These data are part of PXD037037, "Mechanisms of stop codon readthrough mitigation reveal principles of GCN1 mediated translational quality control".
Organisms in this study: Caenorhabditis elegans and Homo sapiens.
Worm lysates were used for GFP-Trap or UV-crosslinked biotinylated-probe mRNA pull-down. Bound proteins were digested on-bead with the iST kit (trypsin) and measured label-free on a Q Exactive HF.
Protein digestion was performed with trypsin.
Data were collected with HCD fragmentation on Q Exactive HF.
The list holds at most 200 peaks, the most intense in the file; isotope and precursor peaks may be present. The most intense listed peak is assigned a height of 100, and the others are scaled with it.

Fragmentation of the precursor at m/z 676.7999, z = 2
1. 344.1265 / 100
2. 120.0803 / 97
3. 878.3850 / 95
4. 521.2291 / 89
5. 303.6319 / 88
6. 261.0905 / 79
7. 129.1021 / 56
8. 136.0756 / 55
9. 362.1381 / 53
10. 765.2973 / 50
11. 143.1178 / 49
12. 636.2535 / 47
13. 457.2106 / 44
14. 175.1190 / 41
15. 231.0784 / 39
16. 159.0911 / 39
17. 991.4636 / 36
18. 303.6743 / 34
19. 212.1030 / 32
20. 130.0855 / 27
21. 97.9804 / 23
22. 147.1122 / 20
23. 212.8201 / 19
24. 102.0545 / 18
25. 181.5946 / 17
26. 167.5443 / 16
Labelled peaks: 102.0545 [E immonium], 159.0911 [W immonium], 175.1190 [y1+], 261.0905 [b2+], 344.1265 [b3-H2O+], 362.1381 [b3+], 457.2106 [b4-H2O+], 521.2291 [y3+], 636.2535 [y4+], 765.2973 [y5+], 878.3850 [y6+], 991.4636 [y7+]
Leading candidate: [Acetyl]-AM[Oxidation]TLLEDWC[Carbamidomethyl]R 0.99
PTMs: acetylation on the N-terminus, oxidation on M2 and carbamidomethylation on C9
Theoretical neutral mass: 1351.5901 Da
Precursor mass error: -3.6 ppm
Backbone bonds with an ion: 7 of 9
Source protein: Paraneoplastic antigen Ma1 (PNMA1, Q8ND90)
Organism: Homo sapiens